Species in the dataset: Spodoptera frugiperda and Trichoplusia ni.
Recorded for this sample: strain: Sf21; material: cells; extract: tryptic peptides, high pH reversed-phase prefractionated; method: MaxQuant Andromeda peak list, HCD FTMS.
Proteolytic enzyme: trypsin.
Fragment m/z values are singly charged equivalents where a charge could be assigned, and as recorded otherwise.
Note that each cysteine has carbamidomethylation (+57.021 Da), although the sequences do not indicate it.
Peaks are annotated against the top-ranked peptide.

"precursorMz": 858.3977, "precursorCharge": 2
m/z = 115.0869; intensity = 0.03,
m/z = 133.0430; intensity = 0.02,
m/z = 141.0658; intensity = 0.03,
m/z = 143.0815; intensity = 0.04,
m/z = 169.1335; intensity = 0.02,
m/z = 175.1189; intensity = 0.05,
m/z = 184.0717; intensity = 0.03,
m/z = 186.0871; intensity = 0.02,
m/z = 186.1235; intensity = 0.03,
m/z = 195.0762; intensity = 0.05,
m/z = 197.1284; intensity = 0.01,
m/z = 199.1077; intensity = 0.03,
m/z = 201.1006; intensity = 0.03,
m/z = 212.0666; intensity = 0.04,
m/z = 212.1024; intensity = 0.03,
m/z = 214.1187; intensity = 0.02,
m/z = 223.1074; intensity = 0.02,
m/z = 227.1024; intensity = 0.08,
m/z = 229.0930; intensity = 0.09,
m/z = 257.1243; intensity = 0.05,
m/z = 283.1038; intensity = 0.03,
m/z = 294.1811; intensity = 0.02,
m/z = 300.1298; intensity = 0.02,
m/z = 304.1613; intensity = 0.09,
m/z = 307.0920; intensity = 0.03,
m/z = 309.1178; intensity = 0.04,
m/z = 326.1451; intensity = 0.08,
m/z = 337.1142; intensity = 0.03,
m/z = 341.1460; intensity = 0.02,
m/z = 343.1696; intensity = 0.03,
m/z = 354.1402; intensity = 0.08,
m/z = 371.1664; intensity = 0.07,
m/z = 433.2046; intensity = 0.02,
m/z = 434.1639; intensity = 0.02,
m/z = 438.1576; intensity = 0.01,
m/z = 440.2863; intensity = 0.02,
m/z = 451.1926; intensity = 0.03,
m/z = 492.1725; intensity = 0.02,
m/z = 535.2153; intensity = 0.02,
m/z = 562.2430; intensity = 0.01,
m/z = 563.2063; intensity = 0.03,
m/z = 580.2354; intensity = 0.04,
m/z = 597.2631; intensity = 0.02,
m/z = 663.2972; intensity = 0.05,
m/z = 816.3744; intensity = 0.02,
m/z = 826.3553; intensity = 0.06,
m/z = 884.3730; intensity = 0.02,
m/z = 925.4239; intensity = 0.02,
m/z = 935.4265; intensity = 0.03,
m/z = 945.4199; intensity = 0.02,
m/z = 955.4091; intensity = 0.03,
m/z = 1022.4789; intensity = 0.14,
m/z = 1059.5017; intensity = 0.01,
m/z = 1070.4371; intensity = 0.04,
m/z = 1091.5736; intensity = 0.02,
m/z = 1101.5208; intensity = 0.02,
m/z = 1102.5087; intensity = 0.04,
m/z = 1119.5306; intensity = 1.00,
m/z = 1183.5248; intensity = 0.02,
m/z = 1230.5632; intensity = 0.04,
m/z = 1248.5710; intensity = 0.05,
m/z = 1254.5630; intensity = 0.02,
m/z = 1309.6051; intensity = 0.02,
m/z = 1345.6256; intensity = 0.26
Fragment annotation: y1 +R 175.1189, y2 +E 304.1613, y3 +E 433.2046, y4 +E 562.2430, y5 +T 663.2972, y6 +Y 826.3553, y7 +V 925.4239, y8 +P 1022.4789, y9 +P 1119.5306, y10 +E 1248.5710, y11 +P 1345.6256, b2 +AA 143.0815, b3 +N 257.1243, b4 +N 371.1664, b6 +PE 597.2631, y9-H2O 1101.5208, y9-NH3 1102.5087, y10-H2O 1230.5632, b4-NH3 354.1402, b5-NH3 451.1926, b6-NH3 580.2354, a2 115.0869, a4 343.1696, int PV-CO 169.1335, int AN 186.0871, int PV 197.1284, int PE-CO 199.1077, int NP 212.1024, int PE 227.1024, int NN 229.0930, int PPV 294.1811, int ANN 300.1298, int NNP 326.1451, int NPE 341.1460
Putative IDs:
1) AANNPEPPVYTEEER (near certain)
Modifications: none
Explained intensity: 78%
Bond coverage: 13 of 14
Precursor neutral mass: 1714.781 Da
Residues the ladder does not order: none